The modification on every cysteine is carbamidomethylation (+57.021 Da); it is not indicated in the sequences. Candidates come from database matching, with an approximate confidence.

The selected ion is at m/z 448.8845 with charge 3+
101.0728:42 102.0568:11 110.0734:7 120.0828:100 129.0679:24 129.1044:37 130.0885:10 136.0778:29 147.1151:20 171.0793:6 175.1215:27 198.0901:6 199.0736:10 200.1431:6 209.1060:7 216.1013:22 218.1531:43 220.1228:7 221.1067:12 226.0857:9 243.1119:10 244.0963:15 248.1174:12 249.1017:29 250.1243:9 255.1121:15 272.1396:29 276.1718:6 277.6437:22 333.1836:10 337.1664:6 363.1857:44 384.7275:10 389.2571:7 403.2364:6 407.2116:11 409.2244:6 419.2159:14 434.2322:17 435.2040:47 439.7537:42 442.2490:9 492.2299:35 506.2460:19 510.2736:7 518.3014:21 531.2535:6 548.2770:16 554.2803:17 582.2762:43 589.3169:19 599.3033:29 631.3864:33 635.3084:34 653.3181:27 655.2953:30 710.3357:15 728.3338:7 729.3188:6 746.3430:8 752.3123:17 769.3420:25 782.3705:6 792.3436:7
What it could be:
1. DRYFQSNTDAK, confident, 99%
Chemical formula: C57H85N17O21
Calculated mass: 1343.6106 Da
Error: +15.7 ppm
Bonds covered: 9 of 10
Protein's organism: Brochothrix thermosphacta
Precursor neutral mass: 1343.632 Da
Order not shown by the fragments: D1-R2
Annotation:
mz,ion
147.1151,y1
218.1531,y2
333.1836,y3
434.2322,y4
548.2770,y5
635.3084,y6
272.1396,b2
435.2040,b3
582.2762,b4
710.3357,b5
129.1044,y1-H2O
130.0885,y1-NH3
200.1431,y2-H2O
209.1060,y4-NH3²⁺
531.2535,y5-NH3
746.3430,y7-NH3
255.1121,b2-NH3
407.2116,a3
554.2803,a4
101.0728,immonium Q
120.0828,immonium F
136.0778,immonium Y
Probably co-isolated: GANYEGMR/2 at m/z 449.20, with b2 129.0679, y1 175.1215, b3 243.1119, y3 363.1857, y4 492.2299, y5 655.2953, y6 769.3420

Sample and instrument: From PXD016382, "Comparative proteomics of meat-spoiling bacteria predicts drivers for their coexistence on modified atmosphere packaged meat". Conditions of this sample: material: bacterial cells; medium: meat simulation medium; time: exponential growth phase. Proteolytic enzyme: trypsin. Spectra were recorded on Q Exactive HF-X using HCD fragmentation.